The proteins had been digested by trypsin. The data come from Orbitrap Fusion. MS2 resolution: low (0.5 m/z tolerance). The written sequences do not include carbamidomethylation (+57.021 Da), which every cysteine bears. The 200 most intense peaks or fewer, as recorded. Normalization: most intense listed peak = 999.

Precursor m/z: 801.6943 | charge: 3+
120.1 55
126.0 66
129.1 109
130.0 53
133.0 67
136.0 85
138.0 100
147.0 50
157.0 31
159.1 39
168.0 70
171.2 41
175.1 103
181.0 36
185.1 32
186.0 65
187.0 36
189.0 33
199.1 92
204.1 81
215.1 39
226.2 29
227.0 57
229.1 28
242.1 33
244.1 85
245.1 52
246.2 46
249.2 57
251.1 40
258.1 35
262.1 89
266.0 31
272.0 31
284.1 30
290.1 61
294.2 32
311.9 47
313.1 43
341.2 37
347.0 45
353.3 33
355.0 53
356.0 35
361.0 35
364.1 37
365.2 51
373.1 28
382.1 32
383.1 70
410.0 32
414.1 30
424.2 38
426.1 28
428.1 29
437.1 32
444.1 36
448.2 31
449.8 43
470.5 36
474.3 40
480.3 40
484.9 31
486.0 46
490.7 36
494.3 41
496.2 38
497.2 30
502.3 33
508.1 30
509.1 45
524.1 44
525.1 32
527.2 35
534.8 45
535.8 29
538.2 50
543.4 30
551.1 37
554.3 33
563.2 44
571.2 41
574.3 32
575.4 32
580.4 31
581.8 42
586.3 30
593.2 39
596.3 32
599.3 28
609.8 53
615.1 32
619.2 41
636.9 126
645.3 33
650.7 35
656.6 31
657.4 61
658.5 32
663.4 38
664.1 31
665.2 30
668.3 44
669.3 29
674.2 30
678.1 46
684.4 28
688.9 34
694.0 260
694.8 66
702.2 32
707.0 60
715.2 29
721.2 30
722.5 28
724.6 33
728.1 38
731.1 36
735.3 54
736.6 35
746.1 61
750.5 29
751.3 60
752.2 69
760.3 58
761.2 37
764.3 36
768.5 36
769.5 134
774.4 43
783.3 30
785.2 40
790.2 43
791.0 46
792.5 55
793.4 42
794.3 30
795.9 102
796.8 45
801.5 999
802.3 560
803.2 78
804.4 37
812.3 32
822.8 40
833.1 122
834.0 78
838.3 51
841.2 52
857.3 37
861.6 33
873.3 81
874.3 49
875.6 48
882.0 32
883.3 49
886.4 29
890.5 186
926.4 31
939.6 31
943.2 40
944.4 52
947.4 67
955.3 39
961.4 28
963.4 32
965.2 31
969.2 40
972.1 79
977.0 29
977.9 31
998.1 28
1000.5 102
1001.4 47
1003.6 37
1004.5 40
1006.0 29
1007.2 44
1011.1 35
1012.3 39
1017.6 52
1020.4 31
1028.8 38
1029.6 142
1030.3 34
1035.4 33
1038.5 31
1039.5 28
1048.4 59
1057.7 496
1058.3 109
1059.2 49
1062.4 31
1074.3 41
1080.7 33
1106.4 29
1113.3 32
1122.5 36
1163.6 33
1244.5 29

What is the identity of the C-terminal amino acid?
Residue: arginine (R).

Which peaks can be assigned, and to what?
175.1: y1 +R, 502.3: y4 +LLT, 599.3: y5 +P, 636.9: y10 2+, 694.0: y11 2+ +N, 833.1: y13 2+ +YD, 890.5: y14 2+ +D, 972.1: y15 2+ +Y, 1000.5: y16 2+ +G, 1057.7: y18 2+ +GG, 290.1: b2 +CE, 347.0: b3 +G, 133.0: a1, 262.1: a2, 795.9: p-H2O 3+, 136.0: immonium Y

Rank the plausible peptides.
CEGGGYDYDNPEQYRPLLTR
Estimated confidence: very strong, 99%

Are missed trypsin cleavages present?
No missed sites.